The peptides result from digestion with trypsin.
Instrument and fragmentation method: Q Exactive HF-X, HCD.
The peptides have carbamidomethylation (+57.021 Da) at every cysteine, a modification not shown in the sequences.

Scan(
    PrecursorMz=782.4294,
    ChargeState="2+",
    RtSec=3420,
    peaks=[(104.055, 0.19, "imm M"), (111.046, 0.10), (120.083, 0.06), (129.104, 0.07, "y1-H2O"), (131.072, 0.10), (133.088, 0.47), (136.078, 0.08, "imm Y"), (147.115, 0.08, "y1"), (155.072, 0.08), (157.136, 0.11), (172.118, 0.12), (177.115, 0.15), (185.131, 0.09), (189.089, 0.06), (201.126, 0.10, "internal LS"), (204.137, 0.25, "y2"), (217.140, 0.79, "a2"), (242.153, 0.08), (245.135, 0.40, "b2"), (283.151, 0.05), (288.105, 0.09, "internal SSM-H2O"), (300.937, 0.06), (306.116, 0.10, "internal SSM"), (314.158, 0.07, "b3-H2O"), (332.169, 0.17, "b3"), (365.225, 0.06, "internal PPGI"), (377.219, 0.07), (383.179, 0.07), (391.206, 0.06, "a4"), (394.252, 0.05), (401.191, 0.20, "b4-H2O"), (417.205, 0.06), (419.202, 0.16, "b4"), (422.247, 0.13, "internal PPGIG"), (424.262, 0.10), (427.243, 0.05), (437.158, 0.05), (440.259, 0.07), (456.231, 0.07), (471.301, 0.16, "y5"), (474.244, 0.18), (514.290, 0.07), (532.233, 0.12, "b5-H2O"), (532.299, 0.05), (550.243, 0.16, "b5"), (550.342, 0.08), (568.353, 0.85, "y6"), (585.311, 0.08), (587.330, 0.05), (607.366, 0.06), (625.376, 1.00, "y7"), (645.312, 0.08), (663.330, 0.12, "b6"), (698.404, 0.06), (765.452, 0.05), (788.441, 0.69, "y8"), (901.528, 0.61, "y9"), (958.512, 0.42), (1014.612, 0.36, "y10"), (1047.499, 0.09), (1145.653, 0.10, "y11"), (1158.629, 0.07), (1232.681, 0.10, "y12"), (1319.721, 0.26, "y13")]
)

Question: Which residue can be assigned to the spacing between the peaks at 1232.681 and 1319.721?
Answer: It works out to 87.040, which fits serine (S) (residue mass 87.032).

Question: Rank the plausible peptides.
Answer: MLSSMILYGPPGIGK
Assignment confidence: very strong